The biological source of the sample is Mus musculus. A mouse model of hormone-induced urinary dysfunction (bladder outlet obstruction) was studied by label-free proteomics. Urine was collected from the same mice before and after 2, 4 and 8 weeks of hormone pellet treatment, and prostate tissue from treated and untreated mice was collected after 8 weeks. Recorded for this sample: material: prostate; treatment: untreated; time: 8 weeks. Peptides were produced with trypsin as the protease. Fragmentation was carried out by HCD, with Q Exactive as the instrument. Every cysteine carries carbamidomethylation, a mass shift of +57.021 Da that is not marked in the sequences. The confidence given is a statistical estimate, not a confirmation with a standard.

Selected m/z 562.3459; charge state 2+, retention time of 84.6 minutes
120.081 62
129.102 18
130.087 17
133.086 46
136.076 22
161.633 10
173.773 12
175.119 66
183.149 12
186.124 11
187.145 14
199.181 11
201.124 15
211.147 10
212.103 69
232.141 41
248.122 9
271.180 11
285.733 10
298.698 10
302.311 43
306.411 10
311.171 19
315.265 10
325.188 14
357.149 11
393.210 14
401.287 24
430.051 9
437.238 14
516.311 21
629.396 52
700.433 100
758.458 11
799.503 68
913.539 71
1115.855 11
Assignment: LPNVALDLLR
Posterior probability: 0.99
Modifications: none
Calculated monoisotopic mass: 1122.6761 Da
Precursor mass error: +1.0 ppm
Matched intensity: 55%
Backbone bonds with an ion: 7 of 9
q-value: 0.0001
Species: Mus musculus
Measured neutral mass: 1122.677 Da
Order not shown by the fragments: L1-P2
Interpreted peaks:
  175.119 y1
  183.149 a2
  211.147 b2
  212.103 int. PN
  271.180 y2-NH3
  311.171 int. PNV
  325.188 b3
  401.287 y3
  516.311 y4
  629.396 y5
  700.433 y6
  799.503 y7
  913.539 y8